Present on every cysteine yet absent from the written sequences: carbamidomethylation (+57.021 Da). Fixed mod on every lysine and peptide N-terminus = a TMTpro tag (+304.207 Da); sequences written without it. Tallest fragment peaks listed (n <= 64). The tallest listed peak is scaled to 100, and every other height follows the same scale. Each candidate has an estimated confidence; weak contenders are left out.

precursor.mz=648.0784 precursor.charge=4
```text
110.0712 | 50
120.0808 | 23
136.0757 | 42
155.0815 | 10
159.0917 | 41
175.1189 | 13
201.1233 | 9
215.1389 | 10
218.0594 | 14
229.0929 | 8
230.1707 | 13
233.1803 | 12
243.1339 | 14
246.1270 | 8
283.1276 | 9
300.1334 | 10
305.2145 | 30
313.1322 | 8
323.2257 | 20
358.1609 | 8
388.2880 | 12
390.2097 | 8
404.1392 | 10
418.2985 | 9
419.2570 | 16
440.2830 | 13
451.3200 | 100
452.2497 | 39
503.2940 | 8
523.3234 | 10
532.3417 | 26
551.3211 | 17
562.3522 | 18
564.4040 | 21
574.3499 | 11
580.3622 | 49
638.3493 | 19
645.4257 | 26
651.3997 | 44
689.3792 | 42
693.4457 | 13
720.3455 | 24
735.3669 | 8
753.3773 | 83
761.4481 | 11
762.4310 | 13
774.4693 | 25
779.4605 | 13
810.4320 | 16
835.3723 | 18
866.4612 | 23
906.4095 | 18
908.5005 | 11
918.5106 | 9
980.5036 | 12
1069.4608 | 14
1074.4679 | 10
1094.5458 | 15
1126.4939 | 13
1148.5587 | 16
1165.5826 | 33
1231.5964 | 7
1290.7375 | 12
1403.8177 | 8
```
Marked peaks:
159.0917 → imm. W
215.1389 → internal LE-28
218.0594 → internal GC
229.0929 → internal NN
243.1339 → internal LE
305.2145 → cleaved tag
404.1392 → internal WGC
451.3200 → y1
452.2497 → b1
523.3234 → a2
551.3211 → b2
562.3522 → y2-18
574.3499 → b3-64
580.3622 → y2
638.3493 → b3
651.3997 → y3
689.3792 → b4-64
735.3669 → b4-18
753.3773 → b4
761.4481 → y4-18
762.4310 → y4-17
779.4605 → y4
866.4612 → b5
908.5005 → y5
980.5036 → b6
1094.5458 → b7
1148.5587 → b8-17
1165.5826 → b8
Rank 1: M[Oxidation]VSDINNAWGCLEQAEK (99%)
Mods: oxidation on M1
Molecular formula: C98[13C]14H179N25[15N]4O36S2
Monoisotopic mass: 2588.2860 Da
Precursor mass error: -0.6 ppm
Share of listed intensity explained: 56%
Backbone bonds with an ion: 13 of 16
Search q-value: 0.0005
Neutral mass: 2588.284 Da

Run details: Species of origin: Rattus norvegicus. Recorded for this sample: material: hippocampus; time: aged (70 weeks old at start); tmt mix: ethanol gavage and water gavage rats; fraction: 2. The protease here was trypsin. Source instrument: Q Exactive HF.